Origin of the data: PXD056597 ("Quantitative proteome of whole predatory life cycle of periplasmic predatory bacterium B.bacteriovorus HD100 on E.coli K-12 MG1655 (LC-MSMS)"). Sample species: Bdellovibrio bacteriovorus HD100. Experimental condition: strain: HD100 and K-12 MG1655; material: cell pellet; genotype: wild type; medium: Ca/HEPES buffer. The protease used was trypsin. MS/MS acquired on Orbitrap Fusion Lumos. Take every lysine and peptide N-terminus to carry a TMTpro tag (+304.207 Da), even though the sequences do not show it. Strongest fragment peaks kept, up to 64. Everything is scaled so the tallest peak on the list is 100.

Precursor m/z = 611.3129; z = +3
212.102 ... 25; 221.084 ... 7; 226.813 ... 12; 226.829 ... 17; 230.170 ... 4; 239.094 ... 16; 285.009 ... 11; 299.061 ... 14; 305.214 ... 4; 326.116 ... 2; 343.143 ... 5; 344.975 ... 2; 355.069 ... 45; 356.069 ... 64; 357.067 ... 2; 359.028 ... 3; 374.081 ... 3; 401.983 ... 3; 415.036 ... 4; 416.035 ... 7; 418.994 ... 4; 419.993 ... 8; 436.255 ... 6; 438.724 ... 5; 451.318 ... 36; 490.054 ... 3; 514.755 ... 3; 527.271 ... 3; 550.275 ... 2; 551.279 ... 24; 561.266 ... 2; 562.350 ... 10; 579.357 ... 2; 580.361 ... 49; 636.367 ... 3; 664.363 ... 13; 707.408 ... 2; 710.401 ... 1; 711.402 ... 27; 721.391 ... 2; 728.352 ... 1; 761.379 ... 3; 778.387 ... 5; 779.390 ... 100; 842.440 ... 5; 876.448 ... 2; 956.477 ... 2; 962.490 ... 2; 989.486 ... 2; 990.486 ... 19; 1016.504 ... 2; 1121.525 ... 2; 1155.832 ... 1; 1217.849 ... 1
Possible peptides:
- MDLDPNMMEK	0.99
Mods: only the fixed ones | Molecular formula: C65[13C]14H132N14[15N]4O24S3 | Theoretical neutral mass: 1830.9175 Da | Precursor mass error: -0.3 ppm | Matched intensity: 57% | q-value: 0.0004 | Protein: Putative phosphate regulon protein (Bd2761, Q6MJL4) | Location: 318-327
Assigned peaks: 779.390 b4, 580.361 y2, 451.318 y1, 711.402 y3, 212.102 int. PN, 551.279 b2, 990.486 b6, 664.363 b3, 562.350 y2-H2O, 436.255 b1, 343.143 int. PNM, 842.440 y4, 305.214 whole tag, 761.379 b4-H2O, 527.271 y6²⁺, 636.367 a3, 1121.525 b7, 956.477 y5, 962.490 a6, 876.448 b5